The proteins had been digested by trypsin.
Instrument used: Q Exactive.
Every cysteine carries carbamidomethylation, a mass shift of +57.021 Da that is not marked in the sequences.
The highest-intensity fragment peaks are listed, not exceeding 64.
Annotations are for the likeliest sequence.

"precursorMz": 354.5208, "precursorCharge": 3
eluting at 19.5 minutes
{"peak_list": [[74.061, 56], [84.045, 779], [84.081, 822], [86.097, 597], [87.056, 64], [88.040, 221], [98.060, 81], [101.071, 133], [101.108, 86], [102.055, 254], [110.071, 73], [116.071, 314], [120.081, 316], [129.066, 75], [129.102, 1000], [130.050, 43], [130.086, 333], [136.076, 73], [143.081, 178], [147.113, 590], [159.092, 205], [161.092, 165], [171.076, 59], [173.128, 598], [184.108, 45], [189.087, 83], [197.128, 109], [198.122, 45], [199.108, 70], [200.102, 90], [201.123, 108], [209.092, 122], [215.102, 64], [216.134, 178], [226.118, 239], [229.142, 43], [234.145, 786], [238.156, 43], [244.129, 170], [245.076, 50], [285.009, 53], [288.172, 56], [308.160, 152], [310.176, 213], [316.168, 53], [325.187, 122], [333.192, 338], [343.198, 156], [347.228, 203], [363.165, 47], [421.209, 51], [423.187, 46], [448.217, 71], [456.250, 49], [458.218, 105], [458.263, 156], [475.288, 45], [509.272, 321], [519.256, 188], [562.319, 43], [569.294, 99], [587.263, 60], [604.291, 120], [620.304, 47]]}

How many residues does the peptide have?
Peptide length = 9 residues.

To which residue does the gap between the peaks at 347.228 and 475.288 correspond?
The gap amounts to 128.060; the matching residue is glutamine (Q) at residue mass 128.059.

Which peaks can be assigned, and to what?
74.06 y1++, 84.05 imm E-H2O, 84.08 imm K-NH3, 86.10 imm L/I, 88.04 a1+, 101.07 imm Q, 101.11 imm K, 102.06 imm E, 129.10 y1-H2O+, 130.09 y1-NH3+, 147.11 y1+, 216.13 a2+, 226.12 b2-H2O+, 229.14 y4-H2O++, 234.15 y2+, 244.13 b2+, 325.19 b3-H2O+, 343.20 b3+, 347.23 y3+, 458.26 y4-NH3+, 475.29 y4+, 587.26 b5+

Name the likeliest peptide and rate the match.
1. DKVDEQISK	0.99

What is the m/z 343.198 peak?
The ion observed at m/z 343.198 is b3+. It represents the first 3 residues (DKV), charge 1+.

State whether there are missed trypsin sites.
Total missed: 1 (after K2).

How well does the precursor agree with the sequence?
m/z calculated: 354.5206. Resulting error: +0.5 ppm.

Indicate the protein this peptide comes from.
Tetraspanin (MEDL_50794, A0A8S3TXL2), residues 108 to 116.